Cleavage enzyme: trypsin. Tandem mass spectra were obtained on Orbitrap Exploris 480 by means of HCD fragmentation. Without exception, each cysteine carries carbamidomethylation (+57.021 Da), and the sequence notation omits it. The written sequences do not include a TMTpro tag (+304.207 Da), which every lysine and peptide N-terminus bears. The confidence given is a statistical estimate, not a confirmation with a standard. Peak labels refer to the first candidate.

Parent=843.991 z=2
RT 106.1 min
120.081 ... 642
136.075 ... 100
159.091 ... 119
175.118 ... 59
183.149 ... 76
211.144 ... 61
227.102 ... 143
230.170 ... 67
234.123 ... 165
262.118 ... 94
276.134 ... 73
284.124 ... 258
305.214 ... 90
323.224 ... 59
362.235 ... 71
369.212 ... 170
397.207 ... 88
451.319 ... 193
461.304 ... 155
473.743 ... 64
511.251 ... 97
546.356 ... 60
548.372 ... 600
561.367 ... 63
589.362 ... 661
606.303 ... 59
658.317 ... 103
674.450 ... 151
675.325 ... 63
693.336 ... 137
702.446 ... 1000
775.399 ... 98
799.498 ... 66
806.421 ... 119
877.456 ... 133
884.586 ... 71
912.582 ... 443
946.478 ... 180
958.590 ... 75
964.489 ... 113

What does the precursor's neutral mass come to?
1685.967 Da. Working: subtract the proton mass 1.00728 from the m/z, then multiply by 2.

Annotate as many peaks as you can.
775.399 -> y7; 362.235 -> b1 +G; 461.304 -> b2 +V; 589.362 -> b3 +Q; 702.446 -> b4 +I; 799.498 -> b5 +P; 912.582 -> b6 +L; 561.367 -> a3; 674.450 -> a4; 884.586 -> a6; 183.149 -> int IP-CO; 211.144 -> int IP; 227.102 -> int PE; 234.123 -> int NF-CO; 262.118 -> int NF; 284.124 -> int PEG; 397.207 -> int LPEG; 511.251 -> int PEGIN; 658.317 -> int PEGINF; 120.081 -> immonium F; 305.214 -> cleaved tag

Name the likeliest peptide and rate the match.
GVQIPLPEGINFV, confident

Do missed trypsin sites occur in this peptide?
Missed cleavages: none.

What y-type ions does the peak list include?
y7.

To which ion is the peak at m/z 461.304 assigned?
What appears at m/z 461.304 is b2, namely the first 2 residues (GV), charge 1+.

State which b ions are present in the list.
b1, b2, b3, b4, b5 and b6.